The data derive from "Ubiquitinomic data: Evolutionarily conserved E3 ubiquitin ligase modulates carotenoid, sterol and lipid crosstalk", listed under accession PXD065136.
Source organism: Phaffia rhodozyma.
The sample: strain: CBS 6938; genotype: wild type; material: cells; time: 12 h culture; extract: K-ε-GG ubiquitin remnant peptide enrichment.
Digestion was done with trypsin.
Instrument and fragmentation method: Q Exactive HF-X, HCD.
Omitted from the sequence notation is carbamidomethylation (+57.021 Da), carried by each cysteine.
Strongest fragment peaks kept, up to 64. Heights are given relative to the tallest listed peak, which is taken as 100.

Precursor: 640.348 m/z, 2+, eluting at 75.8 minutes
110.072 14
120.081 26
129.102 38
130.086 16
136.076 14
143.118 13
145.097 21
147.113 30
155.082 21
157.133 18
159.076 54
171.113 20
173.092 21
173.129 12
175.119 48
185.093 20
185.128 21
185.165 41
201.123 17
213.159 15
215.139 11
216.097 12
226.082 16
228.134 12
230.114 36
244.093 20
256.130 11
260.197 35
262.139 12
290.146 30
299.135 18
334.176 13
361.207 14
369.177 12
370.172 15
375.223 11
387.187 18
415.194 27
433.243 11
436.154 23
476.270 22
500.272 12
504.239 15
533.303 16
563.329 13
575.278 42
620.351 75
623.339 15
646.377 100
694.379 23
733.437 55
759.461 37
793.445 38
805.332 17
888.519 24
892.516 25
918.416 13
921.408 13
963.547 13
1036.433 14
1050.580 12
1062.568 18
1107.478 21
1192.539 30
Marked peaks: 147.113 (y_1) | 262.139 (y_2) | 361.207 (y_3) | 623.339 (y_5) | 694.379 (y_6) | 793.445 (y_7) | 892.516 (y_8) | 963.547 (y_9) | 1050.580 (y_10) | 159.076 (b_2) | 230.114 (b_3) | 129.102 (y_1-H2O) | 130.086 (y_1-NH3) | 299.135 (b_4-H2O) | 370.172 (b_5-H2O) | 216.097 (internal-GAS) | 334.176 (internal-VAY) | 433.243 (internal-VVAY) | 136.076 (immonium Y)
Call: TGASAVVAYVVDK (confidence 99%)
Formula: C57H94N14O19 | Backbone bonds with an ion: 10 of 12 | Order not shown by the fragments: T1-G2, Y9-V10